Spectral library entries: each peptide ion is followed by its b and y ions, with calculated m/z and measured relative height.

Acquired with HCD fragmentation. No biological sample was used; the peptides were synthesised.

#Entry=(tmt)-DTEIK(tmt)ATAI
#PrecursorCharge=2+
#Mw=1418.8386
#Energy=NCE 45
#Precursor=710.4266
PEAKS
* pic 132.10 intensité 30 <y1+>
* pic 203.14 intensité 40 <y2+>
* pic 345.20 intensité 709 <b1+>
* pic 446.24 intensité 240 <b2+>
* pic 523.32 intensité 270 <b5++>
* pic 558.84 intensité 130 <b6++>
* pic 575.29 intensité 999 <b3+>
* pic 609.36 intensité 110 <b7++>
* pic 644.88 intensité 40 <b8++>
* pic 688.37 intensité 300 <b4+>
* pic 732.48 intensité 120 <y5+>
* pic 845.57 intensité 40 <y6+>
* pic 1075.66 intensité 30 <y8+>

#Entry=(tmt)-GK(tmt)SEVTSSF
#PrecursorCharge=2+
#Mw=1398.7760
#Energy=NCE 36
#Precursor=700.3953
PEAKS
* pic 166.09 intensité 120 <y1+>
* pic 253.12 intensité 150 <y2+>
* pic 287.19 intensité 20 <b1+>
* pic 340.15 intensité 20 <y3+>
* pic 430.77 intensité 999 <b4++>
* pic 441.20 intensité 10 <y4+>
* pic 480.30 intensité 569 <b5++>
* pic 530.82 intensité 759 <b6++>
* pic 574.34 intensité 619 <b7++>
* pic 617.86 intensité 350 <b8++>
* pic 644.45 intensité 30 <b2+>
* pic 731.48 intensité 20 <b3+>
* pic 860.52 intensité 150 <b4+>
* pic 959.59 intensité 80 <b5+>
* pic 1060.64 intensité 50 <b6+>
* pic 1113.60 intensité 10 <y8+>
* pic 1147.67 intensité 20 <b7+>

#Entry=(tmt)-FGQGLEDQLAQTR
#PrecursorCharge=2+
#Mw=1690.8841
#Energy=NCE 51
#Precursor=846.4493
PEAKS
* pic 175.12 intensité 999 <y1+>
* pic 276.17 intensité 230 <y2+>
* pic 377.24 intensité 559 <b1+>
* pic 404.23 intensité 60 <y3+>
* pic 434.26 intensité 400 <b2+>
* pic 475.26 intensité 120 <y4+>
* pic 562.32 intensité 400 <b3+>
* pic 588.35 intensité 40 <y5+>
* pic 619.34 intensité 699 <b4+>
* pic 716.40 intensité 130 <y6+>
* pic 732.42 intensité 160 <b5+>
* pic 831.43 intensité 20 <y7+>
* pic 861.47 intensité 80 <b6+>
* pic 960.47 intensité 10 <y8+>
* pic 976.49 intensité 190 <b7+>
* pic 1104.55 intensité 20 <b8+>